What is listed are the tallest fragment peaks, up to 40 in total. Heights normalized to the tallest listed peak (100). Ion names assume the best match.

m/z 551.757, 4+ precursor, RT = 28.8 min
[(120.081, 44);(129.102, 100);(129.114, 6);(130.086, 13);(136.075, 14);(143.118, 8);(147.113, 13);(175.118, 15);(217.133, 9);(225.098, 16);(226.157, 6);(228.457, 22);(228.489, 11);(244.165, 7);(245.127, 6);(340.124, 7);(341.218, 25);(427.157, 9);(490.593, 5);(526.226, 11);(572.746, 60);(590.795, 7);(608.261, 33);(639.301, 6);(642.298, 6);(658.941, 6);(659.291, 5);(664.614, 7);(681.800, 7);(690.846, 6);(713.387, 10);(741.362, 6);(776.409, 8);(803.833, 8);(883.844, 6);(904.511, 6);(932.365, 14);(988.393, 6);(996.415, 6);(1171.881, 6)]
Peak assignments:
mz,ion
147.11,y1 +K
244.17,y2 +P
341.22,y3 +P
713.39,y6 +DEK
572.75,b9++
608.26,b10++ +A
681.80,b11++ +F
803.83,b13++ +ED
129.10,y1-H2O
130.09,y1-NH3
226.16,y2-H2O
120.08,imm F
129.11,imm R
Putative peptide: ARREEEEEDAFEDEKPPK (90%)
Elemental formula: C92H142N26O37; Matched intensity: 59%; Cleavages seen: 8 of 17; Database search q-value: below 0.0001; From protein: DNA repair protein complementing XP-C cells (XPC, Q01831); Position in protein: 27-44; Order not fixed by the main ion series: A1-D9, E14-K15

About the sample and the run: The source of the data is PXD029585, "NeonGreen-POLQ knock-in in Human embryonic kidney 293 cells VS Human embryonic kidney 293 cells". The sample was sourced from Homo sapiens. The proteins had been digested by trypsin. Which instrument and fragmentation? Orbitrap Exploris 480 and HCD.